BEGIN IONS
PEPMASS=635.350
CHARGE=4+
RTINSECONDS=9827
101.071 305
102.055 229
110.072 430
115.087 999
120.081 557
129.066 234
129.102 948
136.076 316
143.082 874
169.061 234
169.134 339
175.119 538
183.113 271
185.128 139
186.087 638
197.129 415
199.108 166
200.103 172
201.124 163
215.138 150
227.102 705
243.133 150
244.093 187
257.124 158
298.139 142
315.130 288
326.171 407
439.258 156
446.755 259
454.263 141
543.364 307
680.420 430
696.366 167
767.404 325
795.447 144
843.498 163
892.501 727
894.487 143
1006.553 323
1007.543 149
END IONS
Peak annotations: y1 +R = 175.119; y5 = 543.364; y6 +H = 680.420; y7 +D = 795.447; y8 +P = 892.501; y8^2 = 446.755; y9 +N = 1006.553; y15^2 = 843.498; b2 +AA = 143.082; b3 +G = 200.103; a2 = 115.087; int(AGQ) = 257.124; int(EAP) = 298.139; int(GQE) = 315.130; int(PEV) = 326.171; int(PVLE) = 439.258; int(PEVK) = 454.263; immonium Q = 101.071; immonium E = 102.055; immonium H = 110.072
Peptide call: AAGQEAPEVKPVLEINPDHALIAR [very likely]
Modified residues: none
Elemental formula: C112H184N32O35
Monoisotopic mass: 2537.3602 Da
Bond coverage: 9 of 23
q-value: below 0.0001
Protein: Chaperone protein HtpG (htpG, Q7WQ31)
Protein positions: 567-590
Species: Bordetella bronchiseptica
Neutral mass: 2537.371 Da
Residues the ladder does not order: Q4-V9, K10-I15, A20-A23

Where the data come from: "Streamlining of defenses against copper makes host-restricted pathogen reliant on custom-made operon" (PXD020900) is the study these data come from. The origin of the sample is Bordetella bronchiseptica. The digestion used trypsin. Run on Q Exactive.